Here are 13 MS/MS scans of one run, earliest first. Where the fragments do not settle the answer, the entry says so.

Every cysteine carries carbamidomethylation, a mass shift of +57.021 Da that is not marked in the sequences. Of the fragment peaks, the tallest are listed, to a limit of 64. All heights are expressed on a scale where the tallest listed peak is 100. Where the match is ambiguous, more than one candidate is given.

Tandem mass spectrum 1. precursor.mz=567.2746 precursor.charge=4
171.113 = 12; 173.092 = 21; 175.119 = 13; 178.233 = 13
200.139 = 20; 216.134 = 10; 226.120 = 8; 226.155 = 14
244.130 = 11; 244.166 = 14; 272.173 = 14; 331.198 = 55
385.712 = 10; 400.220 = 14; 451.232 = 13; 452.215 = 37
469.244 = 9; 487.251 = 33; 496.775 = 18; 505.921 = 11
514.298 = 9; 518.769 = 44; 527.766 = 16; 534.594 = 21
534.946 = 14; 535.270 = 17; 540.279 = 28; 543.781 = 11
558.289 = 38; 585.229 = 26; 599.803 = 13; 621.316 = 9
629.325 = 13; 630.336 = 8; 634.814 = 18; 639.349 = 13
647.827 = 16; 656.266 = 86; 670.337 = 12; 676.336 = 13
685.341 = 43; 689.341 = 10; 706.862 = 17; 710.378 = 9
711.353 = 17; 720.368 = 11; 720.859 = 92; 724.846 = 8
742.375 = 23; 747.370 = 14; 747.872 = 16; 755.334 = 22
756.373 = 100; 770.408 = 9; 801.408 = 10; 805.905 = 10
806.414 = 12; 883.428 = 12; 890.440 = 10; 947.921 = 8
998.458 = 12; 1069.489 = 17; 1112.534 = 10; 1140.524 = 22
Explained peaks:
331.198,y3
585.229,y5
656.266,y6
755.334,y7
173.092,b2
244.130,b3
558.289,b6
629.325,b7
801.408,b9
543.781,b11++
685.341,b14++
720.859,b15++
756.373,b16++
805.905,b17++
400.220,y4-H3PO4
487.251,y5-H3PO4
226.120,b3-H2O
540.279,b6-H2O
535.270,b11-NH3++
676.336,b14-H2O++
747.370,b16-H2O++
216.134,a3
171.113,int(AV)
200.139,int(AK)
747.872,b16-H2O++ isotope
806.414,b17++ isotope
Candidate: TAAKGEATAERPGEAAVASS(+79.97)PSK
Posterior probability: 95%
Next best: none close
Theoretical neutral mass: 2265.0638 Da | Error: +2.4 ppm

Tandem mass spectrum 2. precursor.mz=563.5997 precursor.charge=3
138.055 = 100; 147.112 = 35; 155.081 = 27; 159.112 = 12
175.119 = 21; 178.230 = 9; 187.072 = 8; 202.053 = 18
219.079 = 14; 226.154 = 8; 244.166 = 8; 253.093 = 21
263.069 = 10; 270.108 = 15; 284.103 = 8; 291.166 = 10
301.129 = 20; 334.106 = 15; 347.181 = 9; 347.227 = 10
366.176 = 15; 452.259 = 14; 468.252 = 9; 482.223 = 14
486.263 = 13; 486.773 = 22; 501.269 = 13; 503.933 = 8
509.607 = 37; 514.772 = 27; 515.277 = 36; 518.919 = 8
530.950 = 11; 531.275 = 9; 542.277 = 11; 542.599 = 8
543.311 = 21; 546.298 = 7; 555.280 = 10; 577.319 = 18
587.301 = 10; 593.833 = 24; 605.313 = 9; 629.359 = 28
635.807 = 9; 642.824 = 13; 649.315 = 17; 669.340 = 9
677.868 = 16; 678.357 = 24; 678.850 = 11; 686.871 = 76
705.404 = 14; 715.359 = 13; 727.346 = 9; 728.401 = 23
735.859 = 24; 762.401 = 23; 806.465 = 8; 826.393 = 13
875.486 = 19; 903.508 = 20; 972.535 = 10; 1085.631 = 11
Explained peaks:
147.112,y1
347.227,y3
577.319,y5
705.404,y6
806.465,y7
903.508,y8
452.259,y8++
642.824,y11++
735.859,y13++
219.079,b2
334.106,b3
972.535,y9-H3PO4
486.773,y9-H3PO4++
1085.631,y10-H3PO4
543.311,y10-H3PO4++
593.833,y11-H3PO4++
629.359,y12-H3PO4++
669.340,y12-H2O++
686.871,y13-H3PO4++
727.346,y13-NH3++
155.081,b2-CH4SO
270.108,b3-CH4SO
Candidate: AM(+15.99)DATLS(+79.97)PTKTETVK
Posterior probability: 99%
Next best: none close
Theoretical neutral mass: 1687.7740 Da | Error: +2.0 ppm

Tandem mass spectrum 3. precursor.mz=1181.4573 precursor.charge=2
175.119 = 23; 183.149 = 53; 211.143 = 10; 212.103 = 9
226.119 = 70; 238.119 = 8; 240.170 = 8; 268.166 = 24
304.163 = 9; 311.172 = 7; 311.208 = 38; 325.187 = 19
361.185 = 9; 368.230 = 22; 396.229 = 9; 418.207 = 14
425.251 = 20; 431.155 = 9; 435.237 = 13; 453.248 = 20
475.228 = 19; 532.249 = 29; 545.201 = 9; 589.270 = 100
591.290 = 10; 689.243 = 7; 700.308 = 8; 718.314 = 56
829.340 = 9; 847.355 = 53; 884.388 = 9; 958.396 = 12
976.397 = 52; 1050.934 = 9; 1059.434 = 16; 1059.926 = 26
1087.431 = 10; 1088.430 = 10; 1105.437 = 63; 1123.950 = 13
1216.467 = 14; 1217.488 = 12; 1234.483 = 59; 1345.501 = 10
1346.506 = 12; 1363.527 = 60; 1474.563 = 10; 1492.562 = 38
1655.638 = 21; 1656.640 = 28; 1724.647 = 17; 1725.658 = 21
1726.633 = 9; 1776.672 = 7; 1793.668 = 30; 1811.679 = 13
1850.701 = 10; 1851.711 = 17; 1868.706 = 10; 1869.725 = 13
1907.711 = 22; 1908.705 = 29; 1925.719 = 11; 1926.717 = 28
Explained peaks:
175.119,y1
304.163,y2
361.185,y3
418.207,y4
475.228,y5
532.249,y6
589.270,y7
718.314,y8
847.355,y9
976.397,y10
1105.437,y11
1234.483,y12
1363.527,y13
1492.562,y14
1655.638,y15
226.119,b3
396.229,b5
453.248,b6
700.308,y8-H2O
829.340,y9-H2O
958.396,y10-H2O
1087.431,y11-H2O
1088.430,y11-NH3
1216.467,y12-H2O
1345.501,y13-H2O
1346.506,y13-NH3
1474.563,y14-H2O
1724.647,y16-H3PO4
1811.679,y17-H3PO4
1868.706,y18-H3PO4
1925.719,y19-H3PO4
435.237,b6-H2O
1926.717,b19-H2O
368.230,a5
425.251,a6
183.149,int(PL-CO)
211.143,int(PL)
268.166,int(GPL)
325.187,int(GPLG)
1656.640,y15 isotope
1725.658,y16-H3PO4 isotope
1869.725,y18-H3PO4 isotope
Candidate: AGPLGGSS(+79.97)YEEEEEEEGGGGGER
Posterior probability: 75%
Next best: AGPLGGS(+79.97)SYEEEEEEEGGGGGER, probability 25%
Positional isomers that this scan does not fully resolve.

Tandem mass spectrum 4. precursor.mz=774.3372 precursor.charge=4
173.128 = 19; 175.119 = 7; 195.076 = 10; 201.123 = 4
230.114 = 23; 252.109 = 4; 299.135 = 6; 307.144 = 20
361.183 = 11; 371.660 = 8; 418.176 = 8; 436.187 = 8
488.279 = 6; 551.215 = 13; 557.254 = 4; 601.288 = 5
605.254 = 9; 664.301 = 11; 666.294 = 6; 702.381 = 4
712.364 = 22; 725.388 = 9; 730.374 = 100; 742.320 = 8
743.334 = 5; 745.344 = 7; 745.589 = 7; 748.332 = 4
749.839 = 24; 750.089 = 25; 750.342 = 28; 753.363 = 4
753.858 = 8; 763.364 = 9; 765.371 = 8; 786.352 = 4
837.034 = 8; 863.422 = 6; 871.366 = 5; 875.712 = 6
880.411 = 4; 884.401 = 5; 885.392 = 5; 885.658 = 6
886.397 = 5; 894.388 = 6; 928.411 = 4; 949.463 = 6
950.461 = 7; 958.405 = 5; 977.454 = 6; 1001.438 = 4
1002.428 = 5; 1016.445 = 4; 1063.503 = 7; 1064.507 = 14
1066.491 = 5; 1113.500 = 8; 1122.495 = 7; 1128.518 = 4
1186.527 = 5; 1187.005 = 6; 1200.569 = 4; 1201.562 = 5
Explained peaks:
175.119,y1
361.183,y3
605.254,y5
742.320,y6
371.660,y6++
871.366,y7
436.187,y7++
958.405,y8
666.294,y13++
1186.527,y22-H3PO4++
1016.445,b8-H2O
1063.503,b20-H3PO4++
749.839,prec-H3PO4++++
750.089,prec-H3PO4++++ isotope
750.342,prec-H3PO4++++ 2nd isotope
Candidate: MKLDHELS(+79.97)LDRESEAGTGSSEHEDGER
Posterior probability: 30%
Next best: MKLDHELSLDRES(+79.97)EAGTGSSEHEDGER, probability 25%; MKLDHELSLDRESEAGT(+79.97)GSSEHEDGER, probability 15%; MKLDHELSLDRESEAGTGS(+79.97)SEHEDGER, probability 15%; something unlisted, probability 15%
Positional isomers that this scan does not fully resolve.

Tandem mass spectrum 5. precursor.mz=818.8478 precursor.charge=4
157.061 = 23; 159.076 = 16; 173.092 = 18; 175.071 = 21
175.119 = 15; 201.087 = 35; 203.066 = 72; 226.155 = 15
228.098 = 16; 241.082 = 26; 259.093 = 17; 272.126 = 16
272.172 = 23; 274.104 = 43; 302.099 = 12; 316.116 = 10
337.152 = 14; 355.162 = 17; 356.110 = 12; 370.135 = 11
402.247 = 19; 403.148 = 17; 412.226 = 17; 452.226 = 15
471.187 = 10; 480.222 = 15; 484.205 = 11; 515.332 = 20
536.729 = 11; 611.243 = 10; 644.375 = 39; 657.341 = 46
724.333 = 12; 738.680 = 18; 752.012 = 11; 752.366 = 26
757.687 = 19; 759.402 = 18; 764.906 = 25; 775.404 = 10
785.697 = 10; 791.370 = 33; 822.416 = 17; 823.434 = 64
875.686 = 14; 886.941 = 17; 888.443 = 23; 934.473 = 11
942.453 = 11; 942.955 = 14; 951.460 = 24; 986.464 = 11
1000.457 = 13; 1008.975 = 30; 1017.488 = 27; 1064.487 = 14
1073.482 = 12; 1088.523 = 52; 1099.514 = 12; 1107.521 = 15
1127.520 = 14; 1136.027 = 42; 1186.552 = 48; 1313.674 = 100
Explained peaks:
175.119,y1
402.247,y3
515.332,y4
644.375,y5
759.402,y6
888.443,y7
1017.488,y8
1088.523,y9
1313.674,y11
657.341,y11++
764.906,y13++
822.416,y14++
886.941,y15++
951.460,y16++
1008.975,y17++
203.066,b2
274.104,b3
403.148,b4
1000.457,y8-NH3
942.453,y16-H2O++
942.955,y16-NH3++
1064.487,y18-NH3++
1107.521,y19-H3PO4++
1136.027,y20-H3PO4++
1186.552,y21-H3PO4++
175.071,a2
159.076,int(TG)
173.092,int(AE-CO)
201.087,int(AE)
226.155,int(KP)
241.082,int(EE-H2O)
259.093,int(EE)
272.126,int(DGV)
302.099,int(EDG)
316.116,int(DAE)
Candidate: SDAEEDGVTGS(+79.97)QDEEDSKPKAEEDEILNR
Posterior probability: 95%
Next best: none close
Theoretical neutral mass: 3271.3525 Da | Error: +2.9 ppm

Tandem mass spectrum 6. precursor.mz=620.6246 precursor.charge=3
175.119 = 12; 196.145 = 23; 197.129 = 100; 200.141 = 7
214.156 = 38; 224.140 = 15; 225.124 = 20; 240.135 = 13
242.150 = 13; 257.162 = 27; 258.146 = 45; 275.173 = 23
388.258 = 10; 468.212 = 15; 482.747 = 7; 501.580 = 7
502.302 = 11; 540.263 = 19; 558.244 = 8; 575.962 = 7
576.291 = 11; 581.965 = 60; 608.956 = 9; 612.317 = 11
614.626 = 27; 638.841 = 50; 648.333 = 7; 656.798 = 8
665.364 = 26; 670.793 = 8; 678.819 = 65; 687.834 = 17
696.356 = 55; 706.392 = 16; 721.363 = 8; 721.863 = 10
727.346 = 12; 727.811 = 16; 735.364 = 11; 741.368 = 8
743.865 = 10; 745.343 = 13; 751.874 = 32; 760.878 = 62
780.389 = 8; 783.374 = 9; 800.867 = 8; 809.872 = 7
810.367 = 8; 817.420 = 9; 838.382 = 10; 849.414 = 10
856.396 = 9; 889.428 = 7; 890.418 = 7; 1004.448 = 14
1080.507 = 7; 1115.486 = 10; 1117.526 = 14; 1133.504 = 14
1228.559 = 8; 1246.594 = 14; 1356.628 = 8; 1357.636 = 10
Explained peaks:
275.173,y2
388.258,y3
502.302,y4
665.364,y5
780.389,y6
687.834,y11++
745.343,y12++
809.872,y13++
242.150,b2
257.162,y2-H2O
258.146,y2-NH3
648.333,y5-NH3
849.414,y7-H3PO4
1356.628,y11-H2O
1357.636,y11-NH3
638.841,y11-H3PO4++
678.819,y11-H2O++
696.356,y12-H3PO4++
760.878,y13-H3PO4++
800.867,y13-H2O++
817.420,y14-H3PO4++
224.140,b2-H2O
225.124,b2-NH3
468.212,b4-H2O
783.374,b7-NH3
670.793,b11-H2O++
727.811,b12-H2O++
214.156,a2
614.626,prec-H2O+++
810.367,y13++ isotope
Candidate: QLEDGRTLS(+79.97)DYNIQK
Posterior probability: 95%
Next best: QLEDGRT(+79.97)LSDYNIQK, probability 5%
Positional isomers that this scan does not fully resolve.
Theoretical neutral mass: 1858.8462 Da | Error: +3.1 ppm

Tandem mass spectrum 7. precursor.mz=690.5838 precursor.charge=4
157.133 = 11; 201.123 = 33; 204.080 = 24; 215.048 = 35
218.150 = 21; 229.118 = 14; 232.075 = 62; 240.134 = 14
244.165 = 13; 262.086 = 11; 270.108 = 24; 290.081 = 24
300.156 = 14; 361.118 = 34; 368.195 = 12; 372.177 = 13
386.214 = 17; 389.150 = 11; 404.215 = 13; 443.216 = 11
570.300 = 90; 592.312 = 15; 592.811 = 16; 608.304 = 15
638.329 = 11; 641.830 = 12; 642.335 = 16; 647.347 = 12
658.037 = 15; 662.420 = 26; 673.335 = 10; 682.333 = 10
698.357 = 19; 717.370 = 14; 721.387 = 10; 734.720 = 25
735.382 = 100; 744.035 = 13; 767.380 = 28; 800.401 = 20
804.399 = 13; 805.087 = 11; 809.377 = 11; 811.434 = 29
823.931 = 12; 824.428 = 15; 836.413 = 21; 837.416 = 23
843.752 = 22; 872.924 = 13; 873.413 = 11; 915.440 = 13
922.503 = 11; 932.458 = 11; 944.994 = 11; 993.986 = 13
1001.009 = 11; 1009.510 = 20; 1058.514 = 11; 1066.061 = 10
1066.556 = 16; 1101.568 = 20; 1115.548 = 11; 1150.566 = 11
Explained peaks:
218.150,y2
404.215,y4
638.329,y6
735.382,y7
368.195,y7++
872.924,y15++
993.986,y17++
1058.514,y18++
1150.566,y20++
767.380,y20+++
800.401,y21+++
232.075,b2
361.118,b3
201.123,y2-NH3
717.370,y7-H2O
804.399,y8-H3PO4
932.458,y9-H3PO4
823.931,y15-H3PO4++
944.994,y17-H3PO4++
1009.510,y18-H3PO4++
1066.061,y19-H3PO4++
1101.568,y20-H3PO4++
204.080,a2
229.118,int(EV)
262.086,int(CE-CO)
290.081,int(CE)
300.156,int(EVA)
372.177,int(LEE)
389.150,int(CEV)
443.216,int(ALEE)
824.428,y15-H3PO4++ isotope
1066.556,y19-H3PO4++ isotope
Candidate: ACEVALEEIKVETEKQS(+79.97)PPHGEAK
Posterior probability: 98%
Next best: none close
Theoretical neutral mass: 2758.2885 Da | Error: +6.4 ppm

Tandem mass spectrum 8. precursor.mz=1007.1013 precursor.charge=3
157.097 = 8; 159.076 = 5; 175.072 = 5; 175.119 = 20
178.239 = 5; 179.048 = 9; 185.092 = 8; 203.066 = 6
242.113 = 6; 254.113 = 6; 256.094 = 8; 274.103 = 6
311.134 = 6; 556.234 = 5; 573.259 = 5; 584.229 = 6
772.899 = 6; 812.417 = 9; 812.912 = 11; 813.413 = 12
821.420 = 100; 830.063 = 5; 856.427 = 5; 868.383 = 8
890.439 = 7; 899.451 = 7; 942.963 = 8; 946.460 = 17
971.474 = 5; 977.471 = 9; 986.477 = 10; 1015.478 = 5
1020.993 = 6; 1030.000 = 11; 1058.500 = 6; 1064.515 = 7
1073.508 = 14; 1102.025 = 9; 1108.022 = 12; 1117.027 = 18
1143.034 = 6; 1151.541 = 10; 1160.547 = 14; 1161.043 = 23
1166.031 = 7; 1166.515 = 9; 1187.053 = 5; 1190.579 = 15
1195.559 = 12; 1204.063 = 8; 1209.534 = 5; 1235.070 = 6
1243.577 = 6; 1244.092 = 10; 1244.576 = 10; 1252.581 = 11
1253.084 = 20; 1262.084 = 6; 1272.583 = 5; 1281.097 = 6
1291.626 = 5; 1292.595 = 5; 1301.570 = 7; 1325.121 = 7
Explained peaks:
175.119,y1
573.259,y4
946.460,y7
1190.579,y9
1291.626,y10
772.899,y12++
821.420,y13++
1166.031,y20++
1209.534,y21++
1301.570,y23++
159.076,b2
274.103,b3
556.234,y4-NH3
812.417,y13-H2O++
812.912,y13-NH3++
899.451,y15-H3PO4++
942.963,y16-H3PO4++
986.477,y17-H3PO4++
1030.000,y18-H3PO4++
1073.508,y19-H3PO4++
1117.027,y20-H3PO4++
1160.547,y21-H3PO4++
1204.063,y22-H3PO4++
1252.581,y23-H3PO4++
1281.097,y24-H3PO4++
256.094,b3-H2O
584.229,b7-H2O
157.097,int(PS-CO)
175.072,int(SS)
185.092,int(PS)
203.066,int(SD)
242.113,int(SGP)
813.413,y13-NH3++ isotope
1161.043,y21-H3PO4++ isotope
1253.084,y23-H3PO4++ isotope
Candidate: ASDSGPSSSSSSSSS(+79.97)PPRTPFPYITCHR
Posterior probability: 80%
Next best: ASDSGPSSSSSSSS(+79.97)SPPRTPFPYITCHR, probability 15%
Positional isomers that this scan does not fully resolve.

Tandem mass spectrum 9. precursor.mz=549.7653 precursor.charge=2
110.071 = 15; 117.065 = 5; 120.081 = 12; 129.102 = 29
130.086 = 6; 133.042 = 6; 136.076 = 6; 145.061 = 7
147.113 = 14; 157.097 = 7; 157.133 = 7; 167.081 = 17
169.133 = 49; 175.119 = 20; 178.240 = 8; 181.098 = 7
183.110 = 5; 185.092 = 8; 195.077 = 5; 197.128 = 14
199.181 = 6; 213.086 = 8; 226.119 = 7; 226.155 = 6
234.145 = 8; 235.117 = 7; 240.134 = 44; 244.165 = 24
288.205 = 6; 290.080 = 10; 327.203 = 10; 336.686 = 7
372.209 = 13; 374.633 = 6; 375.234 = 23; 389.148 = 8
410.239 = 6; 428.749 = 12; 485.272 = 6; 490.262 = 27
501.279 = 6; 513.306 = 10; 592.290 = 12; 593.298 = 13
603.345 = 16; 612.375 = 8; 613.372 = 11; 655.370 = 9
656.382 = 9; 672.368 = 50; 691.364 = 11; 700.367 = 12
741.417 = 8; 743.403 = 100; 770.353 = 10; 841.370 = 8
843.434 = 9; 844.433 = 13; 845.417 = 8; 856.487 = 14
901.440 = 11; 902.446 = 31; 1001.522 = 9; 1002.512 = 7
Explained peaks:
175.119,y1
288.205,y2
375.234,y3
490.262,y4
603.345,y5
145.061,b2
672.368,y6-H3PO4
336.686,y6-H3PO4++
743.403,y7-H3PO4
372.209,y7-H3PO4++
856.487,y8-H3PO4
428.749,y8-H3PO4++
240.134,b3-H2O
117.065,a2
Candidate: GSLAS(+79.97)LDSLR
Posterior probability: 99%
Next best: none close
Theoretical neutral mass: 1097.5118 Da | Error: +3.9 ppm
Likely interfering peptide: KADIGVAMGIVGSDVSK (3+), giving y1 147.113, y2 234.145, b5 485.272, y6 592.290, y7 691.364, b9 843.434

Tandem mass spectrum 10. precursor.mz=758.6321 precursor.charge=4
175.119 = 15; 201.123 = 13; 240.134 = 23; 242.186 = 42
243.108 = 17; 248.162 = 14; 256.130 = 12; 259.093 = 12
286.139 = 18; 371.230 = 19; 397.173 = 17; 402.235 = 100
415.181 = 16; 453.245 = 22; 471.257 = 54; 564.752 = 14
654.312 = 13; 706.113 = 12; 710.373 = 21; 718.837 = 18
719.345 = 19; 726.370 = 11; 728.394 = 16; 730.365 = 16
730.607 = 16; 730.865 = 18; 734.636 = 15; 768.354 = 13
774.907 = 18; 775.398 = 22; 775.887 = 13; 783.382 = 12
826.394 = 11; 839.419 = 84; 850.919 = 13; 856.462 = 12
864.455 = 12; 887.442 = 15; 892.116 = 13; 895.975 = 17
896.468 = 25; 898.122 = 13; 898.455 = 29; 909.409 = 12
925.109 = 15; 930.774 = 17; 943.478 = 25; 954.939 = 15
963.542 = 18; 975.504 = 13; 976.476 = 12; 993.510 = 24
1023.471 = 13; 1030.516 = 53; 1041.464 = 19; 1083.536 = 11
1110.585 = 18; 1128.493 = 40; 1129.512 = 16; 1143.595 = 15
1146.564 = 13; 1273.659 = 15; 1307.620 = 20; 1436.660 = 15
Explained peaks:
248.162,y2
402.235,y4
1041.464,y9
1128.493,y10
564.752,y10++
930.774,y25+++
242.186,b2
371.230,b3
856.462,b8
710.373,b13++
774.907,b14++
839.419,b15++
895.975,b16++
471.257,y5-H3PO4
728.394,y7-H3PO4
943.478,y9-H3PO4
1030.516,y10-H3PO4
1143.595,y11-H3PO4
954.939,y17-NH3++
887.442,b16-NH3++
201.123,int(IS)
256.130,int(PGT)
259.093,int(EE)
286.139,int(GLD)
415.181,int(EGLD)
Candidate: LKEGLDISHLQGQEELLSSQEKS(+79.97)PGTK
Posterior probability: 99%
Next best: none close
Theoretical neutral mass: 3030.4911 Da | Error: +2.7 ppm

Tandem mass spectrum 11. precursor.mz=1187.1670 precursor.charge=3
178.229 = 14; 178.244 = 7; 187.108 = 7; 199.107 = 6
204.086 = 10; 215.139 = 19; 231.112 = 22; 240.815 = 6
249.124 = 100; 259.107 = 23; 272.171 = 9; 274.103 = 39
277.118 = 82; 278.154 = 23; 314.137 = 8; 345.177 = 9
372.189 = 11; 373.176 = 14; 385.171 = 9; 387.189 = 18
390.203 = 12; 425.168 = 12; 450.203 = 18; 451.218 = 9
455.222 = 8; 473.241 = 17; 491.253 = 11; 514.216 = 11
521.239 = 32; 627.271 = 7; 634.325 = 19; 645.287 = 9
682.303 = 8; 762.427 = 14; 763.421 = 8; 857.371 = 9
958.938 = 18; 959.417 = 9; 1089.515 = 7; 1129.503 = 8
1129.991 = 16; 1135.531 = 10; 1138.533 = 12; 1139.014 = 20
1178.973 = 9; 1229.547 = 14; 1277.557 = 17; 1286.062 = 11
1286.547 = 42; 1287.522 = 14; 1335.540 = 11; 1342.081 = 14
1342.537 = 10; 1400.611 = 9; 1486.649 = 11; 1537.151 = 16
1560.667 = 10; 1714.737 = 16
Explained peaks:
278.154,y2
450.203,y4
521.239,y5
634.325,y6
762.427,y7
1135.531,y10
277.118,b2
390.203,b3
491.253,b4
1089.515,b10
857.371,y15-H3PO4++
1129.503,y20-H3PO4++
1286.062,y23-H3PO4++
259.107,b2-H2O
372.189,b3-H2O
473.241,b4-H2O
645.287,b6-H2O
249.124,a2
199.107,int(PT)
215.139,int(IT)
274.103,int(TGD)
314.137,int(PTD)
373.176,int(EDK)
385.171,int(PTDA)
387.189,int(ITGD)
514.216,int(PTDAE)
Candidate: EFITGDVEPTDAESAWHS(+79.97)ENEEEDKLAGDMK
Posterior probability: 60%
Next best: EFITGDVEPTDAES(+79.97)AWHSENEEEDKLAGDMK, probability 25%; something unlisted, probability 15%
Positional isomers that this scan does not fully resolve.

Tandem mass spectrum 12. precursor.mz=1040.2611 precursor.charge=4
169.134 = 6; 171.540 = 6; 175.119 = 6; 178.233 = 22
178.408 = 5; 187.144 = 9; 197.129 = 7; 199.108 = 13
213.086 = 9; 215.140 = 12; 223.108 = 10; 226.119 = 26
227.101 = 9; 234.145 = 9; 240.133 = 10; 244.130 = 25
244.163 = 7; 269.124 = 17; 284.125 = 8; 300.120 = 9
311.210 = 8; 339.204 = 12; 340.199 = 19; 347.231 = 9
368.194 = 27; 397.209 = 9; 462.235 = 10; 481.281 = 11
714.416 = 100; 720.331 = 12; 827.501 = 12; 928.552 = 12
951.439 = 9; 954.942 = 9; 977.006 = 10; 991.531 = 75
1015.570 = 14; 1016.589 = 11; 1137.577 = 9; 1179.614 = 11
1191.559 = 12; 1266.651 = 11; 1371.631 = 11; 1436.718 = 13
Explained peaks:
234.145,y2
347.231,y3
714.416,y7
827.501,y8
928.552,y9
1015.570,y10
244.130,b3
215.140,y4-NH3++
1191.559,y22-H2O++
226.119,b3-H2O
339.204,b4-H2O
269.124,int(PGN)
284.125,int(PEG)
368.194,int(PGNV)
397.209,int(PEGL)
481.281,int(PGNVI)
Candidate: AATITGTLSRISLNDDEEEKGTNPEGLS(+79.97)YSTLPGNVISK
Posterior probability: 15%
Next best: AATITGTLSRIS(+79.97)LNDDEEEKGTNPEGLSYSTLPGNVISK, probability 15%; AATITGTLS(+79.97)RISLNDDEEEKGTNPEGLSYSTLPGNVISK, probability 10%; AATITGTLSRISLNDDEEEKGT(+79.97)NPEGLSYSTLPGNVISK, probability 5%; something unlisted, probability 55%
Positional isomers that this scan does not fully resolve.

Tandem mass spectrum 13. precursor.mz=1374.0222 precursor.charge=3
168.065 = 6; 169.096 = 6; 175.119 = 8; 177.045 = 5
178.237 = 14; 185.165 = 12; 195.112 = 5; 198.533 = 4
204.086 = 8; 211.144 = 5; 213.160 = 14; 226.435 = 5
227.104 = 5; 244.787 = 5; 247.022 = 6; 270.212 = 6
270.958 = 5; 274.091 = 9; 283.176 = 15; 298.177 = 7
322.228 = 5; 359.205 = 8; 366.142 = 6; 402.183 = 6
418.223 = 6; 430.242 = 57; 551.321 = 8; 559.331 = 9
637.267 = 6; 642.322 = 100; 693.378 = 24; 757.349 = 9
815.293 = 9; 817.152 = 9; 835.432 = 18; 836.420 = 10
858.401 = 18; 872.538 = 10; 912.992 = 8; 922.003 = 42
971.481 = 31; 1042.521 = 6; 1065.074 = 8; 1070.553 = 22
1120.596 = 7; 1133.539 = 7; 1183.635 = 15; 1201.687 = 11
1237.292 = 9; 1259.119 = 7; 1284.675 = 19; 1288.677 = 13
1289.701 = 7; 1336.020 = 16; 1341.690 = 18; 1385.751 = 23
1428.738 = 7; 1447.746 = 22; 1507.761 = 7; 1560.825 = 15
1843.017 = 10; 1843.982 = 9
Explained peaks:
175.119,y1
359.205,y3
430.242,y4
642.322,y6
757.349,y7
858.401,y8
971.481,y9
1070.553,y10
1183.635,y11
1284.675,y12
1447.746,y13
1560.825,y14
922.003,y17++
213.160,b2
912.992,y17-H2O++
185.165,a2
169.096,int(AP)
283.176,int(PGK)
Candidate: VLT(+79.97)PTQVMNRPSSISWDGLDPGKLYTLVLTDPDAPSR
Posterior probability: 45%
Next best: VLTPT(+79.97)QVMNRPSSISWDGLDPGKLYTLVLTDPDAPSR, probability 15%; VLTPTQVMNRPS(+79.97)SISWDGLDPGKLYTLVLTDPDAPSR, probability 10%; VLTPTQVMNRPSSIS(+79.97)WDGLDPGKLYTLVLTDPDAPSR, probability 10%; something unlisted, probability 20%
Positional isomers that this scan does not fully resolve.

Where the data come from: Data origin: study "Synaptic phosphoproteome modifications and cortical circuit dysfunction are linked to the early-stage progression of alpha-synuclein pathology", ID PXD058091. The sample was sourced from Mus musculus. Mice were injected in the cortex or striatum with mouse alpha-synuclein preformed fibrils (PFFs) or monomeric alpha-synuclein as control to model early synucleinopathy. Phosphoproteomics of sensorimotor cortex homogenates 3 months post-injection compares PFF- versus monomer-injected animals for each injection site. Protein cleavage by trypsin. Data were collected with HCD fragmentation on Orbitrap Fusion Lumos.